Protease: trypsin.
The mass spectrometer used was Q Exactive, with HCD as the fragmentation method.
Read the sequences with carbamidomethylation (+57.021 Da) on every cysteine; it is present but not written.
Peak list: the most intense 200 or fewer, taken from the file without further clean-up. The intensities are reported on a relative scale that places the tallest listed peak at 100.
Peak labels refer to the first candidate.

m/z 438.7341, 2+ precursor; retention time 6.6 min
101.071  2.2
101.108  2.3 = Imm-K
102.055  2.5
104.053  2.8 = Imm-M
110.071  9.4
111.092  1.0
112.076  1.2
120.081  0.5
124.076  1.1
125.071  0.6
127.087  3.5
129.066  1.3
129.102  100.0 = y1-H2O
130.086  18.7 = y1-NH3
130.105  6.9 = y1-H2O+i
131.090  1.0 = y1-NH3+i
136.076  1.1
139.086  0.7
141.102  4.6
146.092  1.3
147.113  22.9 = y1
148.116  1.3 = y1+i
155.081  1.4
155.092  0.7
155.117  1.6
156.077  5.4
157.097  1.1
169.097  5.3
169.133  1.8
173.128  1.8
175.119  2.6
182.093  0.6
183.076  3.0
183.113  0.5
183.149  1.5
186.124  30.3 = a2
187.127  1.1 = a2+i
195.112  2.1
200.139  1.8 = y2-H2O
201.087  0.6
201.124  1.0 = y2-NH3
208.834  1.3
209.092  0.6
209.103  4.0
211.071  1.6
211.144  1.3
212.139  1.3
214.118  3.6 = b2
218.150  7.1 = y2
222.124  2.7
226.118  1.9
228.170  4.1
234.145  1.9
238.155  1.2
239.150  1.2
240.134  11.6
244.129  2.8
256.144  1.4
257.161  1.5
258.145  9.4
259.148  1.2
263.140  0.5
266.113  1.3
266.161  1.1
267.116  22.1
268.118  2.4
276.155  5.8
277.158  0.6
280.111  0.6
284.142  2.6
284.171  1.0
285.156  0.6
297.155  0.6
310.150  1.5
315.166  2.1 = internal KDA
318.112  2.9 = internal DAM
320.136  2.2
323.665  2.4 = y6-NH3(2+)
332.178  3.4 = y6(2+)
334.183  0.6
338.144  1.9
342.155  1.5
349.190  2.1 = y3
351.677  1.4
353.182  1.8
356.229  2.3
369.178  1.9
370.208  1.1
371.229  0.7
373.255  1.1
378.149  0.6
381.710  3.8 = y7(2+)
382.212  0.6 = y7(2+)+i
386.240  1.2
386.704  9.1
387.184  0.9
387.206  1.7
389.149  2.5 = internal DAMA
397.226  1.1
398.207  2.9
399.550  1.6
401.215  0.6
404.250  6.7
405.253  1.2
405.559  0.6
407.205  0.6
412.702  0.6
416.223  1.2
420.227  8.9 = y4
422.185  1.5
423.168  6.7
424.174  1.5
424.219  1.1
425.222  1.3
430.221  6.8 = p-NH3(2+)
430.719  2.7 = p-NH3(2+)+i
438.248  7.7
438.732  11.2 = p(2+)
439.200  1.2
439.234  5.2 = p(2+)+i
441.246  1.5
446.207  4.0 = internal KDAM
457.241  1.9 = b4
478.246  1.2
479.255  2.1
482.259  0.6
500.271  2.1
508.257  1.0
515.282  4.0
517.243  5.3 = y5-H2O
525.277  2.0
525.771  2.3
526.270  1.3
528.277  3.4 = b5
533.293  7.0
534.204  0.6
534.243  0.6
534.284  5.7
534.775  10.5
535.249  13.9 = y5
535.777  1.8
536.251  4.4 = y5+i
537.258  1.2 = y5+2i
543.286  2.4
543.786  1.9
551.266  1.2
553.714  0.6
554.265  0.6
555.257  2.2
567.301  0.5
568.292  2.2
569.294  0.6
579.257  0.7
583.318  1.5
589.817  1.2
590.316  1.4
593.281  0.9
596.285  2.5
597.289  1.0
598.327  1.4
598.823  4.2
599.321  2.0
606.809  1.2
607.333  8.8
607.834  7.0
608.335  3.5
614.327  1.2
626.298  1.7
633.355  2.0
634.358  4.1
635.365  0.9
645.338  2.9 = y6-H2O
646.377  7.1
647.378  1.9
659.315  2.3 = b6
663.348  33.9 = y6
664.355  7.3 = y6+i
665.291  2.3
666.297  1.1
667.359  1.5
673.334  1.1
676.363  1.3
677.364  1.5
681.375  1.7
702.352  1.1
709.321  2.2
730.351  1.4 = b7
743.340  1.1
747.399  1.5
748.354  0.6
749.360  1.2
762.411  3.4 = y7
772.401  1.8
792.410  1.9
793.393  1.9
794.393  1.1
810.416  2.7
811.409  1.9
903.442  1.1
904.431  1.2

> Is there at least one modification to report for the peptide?
No, none.

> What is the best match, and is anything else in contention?
NVKDAMAK
ID confidence: confident, 99%
Other candidates: none close

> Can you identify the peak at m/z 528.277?
m/z 528.277 is due to b5, that is, the first 5 residues (NVKDA), charge 1+.

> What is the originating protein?
Reticulon-4 (RTN4, Q9NQC3), residues 1172 to 1179.

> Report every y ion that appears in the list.
y1, y2, y3, y4, y5, y6 and y7.